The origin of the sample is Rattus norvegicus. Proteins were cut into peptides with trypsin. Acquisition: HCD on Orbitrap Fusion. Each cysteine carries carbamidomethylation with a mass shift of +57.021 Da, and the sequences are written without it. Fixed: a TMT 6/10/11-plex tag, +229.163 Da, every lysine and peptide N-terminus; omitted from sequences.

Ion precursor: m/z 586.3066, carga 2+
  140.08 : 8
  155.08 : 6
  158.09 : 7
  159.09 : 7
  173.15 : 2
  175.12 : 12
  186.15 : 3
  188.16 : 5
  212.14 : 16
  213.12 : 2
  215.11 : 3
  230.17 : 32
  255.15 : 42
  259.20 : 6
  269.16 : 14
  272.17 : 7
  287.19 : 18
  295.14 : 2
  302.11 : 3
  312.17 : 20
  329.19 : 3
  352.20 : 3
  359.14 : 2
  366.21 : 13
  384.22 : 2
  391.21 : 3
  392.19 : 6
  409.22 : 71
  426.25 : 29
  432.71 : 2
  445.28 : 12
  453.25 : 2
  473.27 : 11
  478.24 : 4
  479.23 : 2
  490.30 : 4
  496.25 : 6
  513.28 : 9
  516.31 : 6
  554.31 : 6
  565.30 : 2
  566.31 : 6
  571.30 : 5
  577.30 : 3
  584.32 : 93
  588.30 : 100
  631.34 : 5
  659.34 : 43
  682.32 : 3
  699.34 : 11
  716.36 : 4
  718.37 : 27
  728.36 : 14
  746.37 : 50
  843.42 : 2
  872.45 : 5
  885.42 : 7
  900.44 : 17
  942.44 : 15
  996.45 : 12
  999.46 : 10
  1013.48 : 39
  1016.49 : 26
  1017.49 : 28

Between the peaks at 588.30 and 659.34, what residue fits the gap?
Spacing 71.04 -> alanine (A), residue mass 71.04.

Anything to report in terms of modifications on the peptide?
Negative.

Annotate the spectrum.
mz,ion
175.12,y1
272.17,y2
329.19,y3
426.25,y4
513.28,y5
584.32,y6
699.34,y7
885.42,y8
287.19,b1
473.27,b2
588.30,b3
659.34,b4
746.37,b5
843.42,b6
900.44,b7
158.09,y1-NH3
255.15,y2-NH3
312.17,y3-NH3
409.22,y4-NH3
496.25,y5-NH3
566.31,y6-H2O
682.32,y7-NH3
728.36,b5-H2O
259.20,a1
445.28,a2
631.34,a4
718.37,a5
872.45,a7
577.30,prec-H2O^2+
155.08,PG internal
302.11,WD internal
159.09,imm W
230.17,intact tag

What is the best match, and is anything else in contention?
  GWDASPGPR	near certain, 99%

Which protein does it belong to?
Proline-rich transmembrane protein 3 (Prrt3, D3ZWQ0), residues 625 to 633.

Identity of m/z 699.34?
Identity of m/z 699.34: y7 - the last 7 residues (DASPGPR), charge 1+.